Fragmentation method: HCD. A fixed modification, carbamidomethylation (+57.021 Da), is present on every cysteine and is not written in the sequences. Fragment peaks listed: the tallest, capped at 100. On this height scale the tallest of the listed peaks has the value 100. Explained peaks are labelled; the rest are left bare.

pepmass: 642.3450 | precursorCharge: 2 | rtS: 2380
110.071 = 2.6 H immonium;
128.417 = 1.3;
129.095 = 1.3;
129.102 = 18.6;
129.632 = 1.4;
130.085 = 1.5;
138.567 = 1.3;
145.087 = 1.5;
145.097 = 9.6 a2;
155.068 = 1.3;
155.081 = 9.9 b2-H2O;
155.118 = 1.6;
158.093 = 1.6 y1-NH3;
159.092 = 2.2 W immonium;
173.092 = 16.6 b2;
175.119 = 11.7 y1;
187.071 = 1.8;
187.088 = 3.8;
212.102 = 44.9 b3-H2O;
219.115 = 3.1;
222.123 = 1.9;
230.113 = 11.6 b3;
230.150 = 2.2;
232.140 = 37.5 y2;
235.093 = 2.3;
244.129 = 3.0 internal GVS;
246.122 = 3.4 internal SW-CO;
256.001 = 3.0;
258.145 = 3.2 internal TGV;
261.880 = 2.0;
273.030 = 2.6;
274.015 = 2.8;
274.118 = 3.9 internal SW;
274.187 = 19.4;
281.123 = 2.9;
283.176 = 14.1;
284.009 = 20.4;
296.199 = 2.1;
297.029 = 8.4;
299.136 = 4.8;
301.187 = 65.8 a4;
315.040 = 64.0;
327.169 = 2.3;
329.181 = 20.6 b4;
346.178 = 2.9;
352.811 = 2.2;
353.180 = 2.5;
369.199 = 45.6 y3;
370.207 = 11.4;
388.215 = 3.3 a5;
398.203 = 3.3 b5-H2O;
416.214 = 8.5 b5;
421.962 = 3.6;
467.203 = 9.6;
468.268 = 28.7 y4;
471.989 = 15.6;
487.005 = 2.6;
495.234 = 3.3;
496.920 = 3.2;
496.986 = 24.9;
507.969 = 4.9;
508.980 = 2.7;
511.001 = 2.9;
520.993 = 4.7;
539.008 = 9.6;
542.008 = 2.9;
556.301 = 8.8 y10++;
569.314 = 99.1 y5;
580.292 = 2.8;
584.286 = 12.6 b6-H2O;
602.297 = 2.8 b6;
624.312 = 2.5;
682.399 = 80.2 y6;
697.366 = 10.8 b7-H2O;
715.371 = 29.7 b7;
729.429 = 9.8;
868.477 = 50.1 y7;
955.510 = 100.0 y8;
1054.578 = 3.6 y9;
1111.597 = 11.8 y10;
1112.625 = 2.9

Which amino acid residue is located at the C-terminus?
The residue is arginine (R).

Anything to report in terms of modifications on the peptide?
No, there is none to report.

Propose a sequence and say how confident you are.
ATGVSWITVHGR - near certain, 99%

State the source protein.
tRNA-dihydrouridine(20a/20b) synthase [NAD(P)+]-like (DUS4L, O95620), residues 177 to 188.

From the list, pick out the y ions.
y1, y2, y3, y4, y5, y6, y7, y8, y9 and y10.

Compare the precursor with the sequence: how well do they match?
-2.2 ppm, based on a calculated m/z of 642.3464.